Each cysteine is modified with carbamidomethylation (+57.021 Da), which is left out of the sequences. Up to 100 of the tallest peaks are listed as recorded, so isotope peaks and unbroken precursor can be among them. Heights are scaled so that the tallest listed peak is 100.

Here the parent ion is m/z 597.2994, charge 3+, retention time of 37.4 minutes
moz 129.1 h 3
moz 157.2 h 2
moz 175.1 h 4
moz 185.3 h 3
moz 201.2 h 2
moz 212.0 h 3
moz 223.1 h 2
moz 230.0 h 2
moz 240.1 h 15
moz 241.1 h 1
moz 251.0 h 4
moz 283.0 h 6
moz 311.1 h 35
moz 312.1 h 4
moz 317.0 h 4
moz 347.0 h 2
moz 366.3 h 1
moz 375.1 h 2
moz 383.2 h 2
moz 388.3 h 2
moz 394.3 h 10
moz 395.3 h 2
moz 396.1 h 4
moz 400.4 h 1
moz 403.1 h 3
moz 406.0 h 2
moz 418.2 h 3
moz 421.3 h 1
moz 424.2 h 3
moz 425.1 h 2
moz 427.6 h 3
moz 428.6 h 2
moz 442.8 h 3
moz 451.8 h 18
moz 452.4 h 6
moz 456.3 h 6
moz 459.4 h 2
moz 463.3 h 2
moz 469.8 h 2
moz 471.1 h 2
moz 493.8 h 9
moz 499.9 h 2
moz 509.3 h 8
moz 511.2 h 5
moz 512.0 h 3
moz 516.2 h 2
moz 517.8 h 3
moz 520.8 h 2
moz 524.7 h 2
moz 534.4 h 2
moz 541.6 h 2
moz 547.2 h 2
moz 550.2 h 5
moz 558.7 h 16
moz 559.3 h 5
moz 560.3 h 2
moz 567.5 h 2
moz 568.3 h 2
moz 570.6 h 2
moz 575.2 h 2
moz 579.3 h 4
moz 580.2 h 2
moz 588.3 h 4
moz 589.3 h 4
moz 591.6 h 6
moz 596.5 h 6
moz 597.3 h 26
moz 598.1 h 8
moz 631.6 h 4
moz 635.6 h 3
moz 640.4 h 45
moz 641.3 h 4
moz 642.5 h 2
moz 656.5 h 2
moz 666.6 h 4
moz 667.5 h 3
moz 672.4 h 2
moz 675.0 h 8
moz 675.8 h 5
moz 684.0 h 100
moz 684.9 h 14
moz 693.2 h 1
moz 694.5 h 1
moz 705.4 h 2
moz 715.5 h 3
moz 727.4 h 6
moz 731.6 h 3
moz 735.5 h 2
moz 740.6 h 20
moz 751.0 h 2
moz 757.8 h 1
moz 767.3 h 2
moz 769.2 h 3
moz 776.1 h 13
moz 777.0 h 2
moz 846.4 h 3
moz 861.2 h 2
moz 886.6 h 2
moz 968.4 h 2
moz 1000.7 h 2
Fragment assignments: 175.1: y_1, 317.0: y_3, 394.3: y_7^2+, 451.8: y_8^2+, 509.3: y_9^2+, 558.7: y_10^2+, 640.4: y_11^2+, 684.0: y_12^2+, 740.6: y_13^2+, 776.1: y_14^2+, 240.1: b_2, 311.1: b_3, 424.2: b_4, 511.2: b_5, 675.0: y_12-H2O^2+, 212.0: a_2, 283.0: a_3
Suggested sequence: (-17.03)-QQALSYVDDRKGEAAR
Estimated confidence: 99%
Modified residues: cyclisation to pyroglutamate on the N-terminus; Molecular formula: C75H120N24O27; Precursor error: +0.5 ppm; Cleavages seen: 10 of 15; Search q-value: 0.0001; Measured neutral mass: 1788.876 Da

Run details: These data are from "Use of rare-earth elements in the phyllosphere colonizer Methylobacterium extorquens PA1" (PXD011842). Organism: Methylorubrum extorquens PA1. Enzyme: trypsin. Fragmentation was carried out by HCD, with Orbitrap Fusion as the instrument. Fragment m/z values are accurate only to about 0.5.